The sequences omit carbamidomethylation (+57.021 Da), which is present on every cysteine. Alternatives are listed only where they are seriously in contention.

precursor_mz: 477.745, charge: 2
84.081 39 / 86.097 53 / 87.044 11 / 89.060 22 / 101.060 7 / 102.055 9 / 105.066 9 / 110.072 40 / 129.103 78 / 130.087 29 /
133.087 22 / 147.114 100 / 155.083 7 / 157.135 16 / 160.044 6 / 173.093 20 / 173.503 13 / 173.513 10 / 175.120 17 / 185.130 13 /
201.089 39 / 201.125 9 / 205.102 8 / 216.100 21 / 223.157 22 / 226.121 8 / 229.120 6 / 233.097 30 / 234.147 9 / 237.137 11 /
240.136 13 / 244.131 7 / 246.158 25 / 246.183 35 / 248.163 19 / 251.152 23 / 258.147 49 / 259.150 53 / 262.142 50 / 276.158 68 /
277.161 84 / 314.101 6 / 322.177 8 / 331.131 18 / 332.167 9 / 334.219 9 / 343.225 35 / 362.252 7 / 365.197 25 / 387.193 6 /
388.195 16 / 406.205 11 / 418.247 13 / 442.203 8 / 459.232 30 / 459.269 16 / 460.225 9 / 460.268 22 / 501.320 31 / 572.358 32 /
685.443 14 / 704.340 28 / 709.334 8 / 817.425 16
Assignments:
y1	175.120
y2	246.158
y6	704.340
y7	817.425
b2	251.152
b6	709.334
y4-NH3^2+	216.100
a2	223.157
imm L/I	86.097
imm H	110.072
Peptide matches: {"HLQQSDAR": "98%"}
Chemical formula: C38H63N15O14
Theoretical neutral mass: 953.4679 Da
Bonds covered: 4 of 7
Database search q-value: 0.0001
Order not fixed by the main ion series: Q3-D6

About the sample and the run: The sample material stems from Saccharomyces cerevisiae. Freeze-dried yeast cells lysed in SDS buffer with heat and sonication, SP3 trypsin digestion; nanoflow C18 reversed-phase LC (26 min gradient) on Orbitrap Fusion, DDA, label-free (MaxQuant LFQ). Sample conditions: method: nano C18 LC, Orbitrap Fusion DDA, label-free. Protease used: trypsin. The fragmentation method was HCD.